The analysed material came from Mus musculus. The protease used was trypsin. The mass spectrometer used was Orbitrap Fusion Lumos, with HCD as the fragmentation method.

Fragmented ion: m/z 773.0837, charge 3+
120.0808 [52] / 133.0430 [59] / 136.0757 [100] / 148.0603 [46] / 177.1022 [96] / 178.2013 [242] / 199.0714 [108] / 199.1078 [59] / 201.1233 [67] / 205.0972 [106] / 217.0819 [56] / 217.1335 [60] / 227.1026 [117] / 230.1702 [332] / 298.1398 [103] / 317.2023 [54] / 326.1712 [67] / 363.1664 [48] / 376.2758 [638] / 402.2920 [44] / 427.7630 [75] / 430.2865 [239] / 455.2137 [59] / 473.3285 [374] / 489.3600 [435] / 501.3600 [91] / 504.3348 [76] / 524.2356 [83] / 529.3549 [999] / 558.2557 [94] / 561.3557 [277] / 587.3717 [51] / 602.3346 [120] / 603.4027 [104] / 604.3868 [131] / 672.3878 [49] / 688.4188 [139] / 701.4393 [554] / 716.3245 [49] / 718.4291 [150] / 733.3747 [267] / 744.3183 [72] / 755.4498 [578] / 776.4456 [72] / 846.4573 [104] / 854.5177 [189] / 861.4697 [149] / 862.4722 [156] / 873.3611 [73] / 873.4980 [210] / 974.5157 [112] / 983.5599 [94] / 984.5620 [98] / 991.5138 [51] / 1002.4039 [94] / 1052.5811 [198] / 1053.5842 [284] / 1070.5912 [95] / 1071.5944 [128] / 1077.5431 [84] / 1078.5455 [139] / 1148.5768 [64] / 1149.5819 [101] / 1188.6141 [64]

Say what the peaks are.
ion	m/z
b3	529.3549
y1	376.2758
b5	755.4498
y4	701.4393
y2	489.3600
intact tag	230.1702
b2	430.2865
b8-H2O	1052.5811
b6	854.5177
y5 M+1	862.4722
y5	861.4697
y3	604.3868
int PE	227.1026
int ES-H2O	199.0714
b7 M+1	984.5620
b8	1070.5912
b7	983.5599
a3	501.3600
y7	1077.5431
int VPE	326.1712
y8	1148.5768
int PE-CO	199.1078
int PEVE	455.2137
immonium C(cam)	133.0430
int ES	217.0819
b1	317.2023
a2	402.2920

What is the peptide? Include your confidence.
(+229.16)-SLVPEVESVASEC(+57.02)PDLK(+229.16), 99%